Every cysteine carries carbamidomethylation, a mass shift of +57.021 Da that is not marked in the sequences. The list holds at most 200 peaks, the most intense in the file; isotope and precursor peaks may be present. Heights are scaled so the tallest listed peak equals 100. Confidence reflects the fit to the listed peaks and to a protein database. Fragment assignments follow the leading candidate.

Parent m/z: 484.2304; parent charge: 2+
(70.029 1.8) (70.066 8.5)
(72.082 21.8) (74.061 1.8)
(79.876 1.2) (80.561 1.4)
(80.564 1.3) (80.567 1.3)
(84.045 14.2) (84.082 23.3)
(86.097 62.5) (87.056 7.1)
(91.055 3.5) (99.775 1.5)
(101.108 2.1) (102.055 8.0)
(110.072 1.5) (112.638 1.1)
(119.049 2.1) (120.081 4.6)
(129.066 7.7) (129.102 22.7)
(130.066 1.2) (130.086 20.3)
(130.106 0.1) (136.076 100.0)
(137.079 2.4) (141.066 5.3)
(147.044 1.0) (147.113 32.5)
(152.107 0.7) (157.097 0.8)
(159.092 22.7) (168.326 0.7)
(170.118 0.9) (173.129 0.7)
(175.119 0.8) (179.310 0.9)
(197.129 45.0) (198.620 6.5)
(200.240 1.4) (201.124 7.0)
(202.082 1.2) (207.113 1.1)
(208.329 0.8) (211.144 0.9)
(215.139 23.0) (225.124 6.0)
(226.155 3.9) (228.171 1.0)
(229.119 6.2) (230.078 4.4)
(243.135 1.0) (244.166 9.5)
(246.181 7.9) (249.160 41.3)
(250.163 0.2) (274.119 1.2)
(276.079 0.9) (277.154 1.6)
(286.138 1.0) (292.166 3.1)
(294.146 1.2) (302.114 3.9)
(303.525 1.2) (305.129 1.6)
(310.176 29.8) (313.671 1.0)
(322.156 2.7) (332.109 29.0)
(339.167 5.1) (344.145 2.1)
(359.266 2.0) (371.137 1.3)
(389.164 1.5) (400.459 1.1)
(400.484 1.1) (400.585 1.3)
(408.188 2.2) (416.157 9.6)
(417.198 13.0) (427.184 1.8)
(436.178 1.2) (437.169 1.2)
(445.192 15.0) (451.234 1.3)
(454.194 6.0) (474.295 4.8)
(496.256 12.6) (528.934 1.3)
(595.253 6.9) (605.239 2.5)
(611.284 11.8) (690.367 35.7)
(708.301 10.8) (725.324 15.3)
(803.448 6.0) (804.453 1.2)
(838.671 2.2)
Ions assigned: 147.113 y1, 310.176 y2, 496.256 y3, 611.284 y4, 725.324 y5, 243.135 b2, 129.102 y1-H2O, 130.086 y1-NH3, 292.166 y2-H2O, 708.301 y5-NH3, 225.124 b2-H2O, 339.167 b3-H2O, 454.194 b4-H2O, 102.055 a1, 215.139 a2, 202.082 internal-ND-CO, 230.078 internal-ND, 274.119 internal-DW-CO, 302.114 internal-DW, 416.157 internal-NDW, 84.045 E-H2O immonium, 84.082 K-NH3 immonium, 86.097 L/I immonium, 87.056 N immonium, 101.108 K immonium, 136.076 Y immonium, 159.092 W immonium, 130.106 y1-H2O M+1, 137.079 Y immonium M+1
Potential peptides:
1. ELNDWYK (high, 99%)
Modified residues: none | Formula: C45H62N10O14 | Error: +1.6 ppm | Explained intensity: 57% | Cleavages seen: 5 of 6 | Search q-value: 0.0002 | Source protein: Clathrin light chain (G4VKR5) | Protein positions: 131-137 | Species: Schistosoma mansoni | Order taken from the database: E1-L2
Likely interfering peptide: YLTDDIVK, 2+, precursor 483.76. Ions: 246.181 y2, 277.154 b2, 359.266 y3, 474.295 y4, 690.367 y6, 803.448 y7

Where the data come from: Species: Schistosoma mansoni. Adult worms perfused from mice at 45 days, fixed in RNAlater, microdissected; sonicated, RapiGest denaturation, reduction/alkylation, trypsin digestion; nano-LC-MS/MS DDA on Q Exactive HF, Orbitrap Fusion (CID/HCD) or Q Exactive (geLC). Digestion: trypsin.